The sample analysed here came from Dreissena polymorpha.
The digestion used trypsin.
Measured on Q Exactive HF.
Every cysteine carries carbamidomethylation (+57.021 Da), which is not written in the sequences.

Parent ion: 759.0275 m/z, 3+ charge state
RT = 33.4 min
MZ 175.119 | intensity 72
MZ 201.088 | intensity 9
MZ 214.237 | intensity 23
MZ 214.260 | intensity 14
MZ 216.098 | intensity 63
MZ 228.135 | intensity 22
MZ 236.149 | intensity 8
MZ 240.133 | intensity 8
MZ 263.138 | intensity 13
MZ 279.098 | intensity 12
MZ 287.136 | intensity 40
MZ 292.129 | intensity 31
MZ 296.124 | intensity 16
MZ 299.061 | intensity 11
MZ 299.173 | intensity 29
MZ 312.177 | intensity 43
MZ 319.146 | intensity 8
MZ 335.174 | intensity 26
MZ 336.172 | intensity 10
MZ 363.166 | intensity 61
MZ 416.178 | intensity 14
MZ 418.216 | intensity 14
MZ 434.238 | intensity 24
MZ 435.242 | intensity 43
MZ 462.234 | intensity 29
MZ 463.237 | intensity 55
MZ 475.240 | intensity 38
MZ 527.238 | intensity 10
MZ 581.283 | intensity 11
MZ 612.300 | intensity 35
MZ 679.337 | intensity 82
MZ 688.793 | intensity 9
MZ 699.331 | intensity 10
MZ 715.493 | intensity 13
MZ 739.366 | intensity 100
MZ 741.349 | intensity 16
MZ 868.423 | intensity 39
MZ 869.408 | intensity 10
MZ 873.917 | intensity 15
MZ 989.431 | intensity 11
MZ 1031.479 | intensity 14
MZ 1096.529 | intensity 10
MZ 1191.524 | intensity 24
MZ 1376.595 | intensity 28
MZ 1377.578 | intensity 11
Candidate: TNAEIKEINACYQQHYHR
Confidence: confident
Modified residues: only the fixed ones | Molecular formula: C97H147N31O31S | Calculated mass: 2274.0600 Da | Precursor mass error: +0.3 ppm | Explained intensity: 39% | Measured neutral mass: 2274.061 Da | Residues the ladder does not order: T1-N2, K6-I8, N9-A10
Assigned peaks: 175.119 (y1) | 216.098 (b2) | 312.177 (y2) | 287.136 (b3) | 868.423 (y6) | 475.240 (y3) | 612.300 (y4) | 299.173 (internal INA) | 1376.595 (y10) | 1191.524 (y8) | 873.917 (y13++) | 1031.479 (y7) | 416.178 (b4) | 688.793 (y10++)